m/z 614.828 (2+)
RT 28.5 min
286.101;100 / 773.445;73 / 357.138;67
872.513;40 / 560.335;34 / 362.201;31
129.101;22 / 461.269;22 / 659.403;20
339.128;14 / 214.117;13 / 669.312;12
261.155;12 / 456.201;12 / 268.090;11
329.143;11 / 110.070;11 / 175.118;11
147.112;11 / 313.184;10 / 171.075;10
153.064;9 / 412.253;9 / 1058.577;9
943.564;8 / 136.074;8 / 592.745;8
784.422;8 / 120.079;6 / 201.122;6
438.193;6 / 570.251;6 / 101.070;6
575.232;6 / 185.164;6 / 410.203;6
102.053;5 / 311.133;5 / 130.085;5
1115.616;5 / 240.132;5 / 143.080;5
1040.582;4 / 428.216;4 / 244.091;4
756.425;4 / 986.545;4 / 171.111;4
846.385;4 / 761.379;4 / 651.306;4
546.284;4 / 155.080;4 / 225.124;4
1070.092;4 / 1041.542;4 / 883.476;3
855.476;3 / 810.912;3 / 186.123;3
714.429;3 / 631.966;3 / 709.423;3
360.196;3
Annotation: 147.112 = y(1), 261.155 = y(3), 362.201 = y(4), 461.269 = y(5), 560.335 = y(6), 659.403 = y(7), 773.445 = y(8), 872.513 = y(9), 1058.577 = y(11), 171.075 = b(2), 286.101 = b(3), 357.138 = b(4), 456.201 = b(5), 570.251 = b(6), 669.312 = b(7), 129.101 = y(1)-H2O, 130.085 = y(1)-NH3, 186.123 = y(2)-H2O, 756.425 = y(8)-NH3, 1041.542 = y(11)-NH3, 153.064 = b(2)-H2O, 268.090 = b(3)-H2O, 339.128 = b(4)-H2O, 438.193 = b(5)-H2O, 651.306 = b(7)-H2O, 143.080 = a(2), 329.143 = a(4), 171.111 = AV internal, 201.122 = VT internal, 214.117 = VN internal, 244.091 = GDA internal, 313.184 = VNV internal, 412.253 = VNVV internal
Possible peptides:
* (+42.01)-AGDAVNVVVTGGK (confidence 0.99)
Intensity explained: 79%
Protein: EMILIN-2 (EMILIN2, Q9BXX0)
Residues: 1016-1028
Organism: Homo sapiens
Precursor neutral mass: 1227.641 Da
Order not fixed by the main ion series: A1-G2

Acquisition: The material is from Homo sapiens. The peptides come from proteins digested with trypsin. Fragmented using HCD.